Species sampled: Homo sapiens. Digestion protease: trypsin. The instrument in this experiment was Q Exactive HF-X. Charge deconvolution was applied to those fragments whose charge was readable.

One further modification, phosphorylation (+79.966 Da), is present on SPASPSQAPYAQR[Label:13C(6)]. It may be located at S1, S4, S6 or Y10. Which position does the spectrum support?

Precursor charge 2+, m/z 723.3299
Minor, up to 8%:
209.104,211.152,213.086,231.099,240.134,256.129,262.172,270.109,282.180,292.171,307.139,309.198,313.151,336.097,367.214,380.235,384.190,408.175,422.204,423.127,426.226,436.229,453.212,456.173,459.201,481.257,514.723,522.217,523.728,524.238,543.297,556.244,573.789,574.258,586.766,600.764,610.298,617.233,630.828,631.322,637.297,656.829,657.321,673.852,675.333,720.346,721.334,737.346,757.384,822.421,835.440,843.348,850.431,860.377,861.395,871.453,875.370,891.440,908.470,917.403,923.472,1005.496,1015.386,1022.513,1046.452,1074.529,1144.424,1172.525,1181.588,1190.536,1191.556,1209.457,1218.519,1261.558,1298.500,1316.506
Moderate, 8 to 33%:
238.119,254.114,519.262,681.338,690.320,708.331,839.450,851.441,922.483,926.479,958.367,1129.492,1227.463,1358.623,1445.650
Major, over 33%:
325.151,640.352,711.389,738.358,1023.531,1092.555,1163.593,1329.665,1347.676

On the basis of b(4) at 423.127, y(8) at 926.479 and y(9) at 1023.531, the site that fits is S4, not S6. The evidence from b(3) at 256.129, y(11) at 1261.558 and y(12) at 1358.623 fits S4 and not S1. Checked against y(5) at 640.352, y(6) at 711.389 and y(9) at 1023.531: S4 fits, no fit for Y10. The site of modification is S4; the peptide is SPAS[Phospho]PSQAPYAQR[Label:13C(6)].

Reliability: 0.99
Interpreted peaks: 238.119 (b(3)-H2O) | 256.129 (b(3)) | 292.171 (y(2)-NH3) | 309.198 (y(2)) | 313.151 (int PSQ) | 325.151 (b(4)-H3PO4) | 336.097 (int PAS[Phospho]) | 380.235 (y(3)) | 384.190 (int PSQA) | 422.204 (b(5)-H3PO4) | 423.127 (b(4)) | 543.297 (y(4)) | 586.766 (y(10)-H2O 2+) | 630.828 (y(12)-H3PO4 2+) | 637.297 (b(7)-H3PO4) | 640.352 (y(5)) | 708.331 (b(8)-H3PO4) | 711.389 (y(6)) | 822.421 (y(7)-NH3) | 839.450 (y(7)) | 908.470 (y(8)-H2O) | 926.479 (y(8)) | 1023.531 (y(9)) | 1092.555 (y(10)-H3PO4) | 1163.593 (y(11)-H3PO4) | 1172.525 (y(10)-H2O) | 1190.536 (y(10)) | 1261.558 (y(11)) | 1358.623 (y(12)) | 1445.650 (p)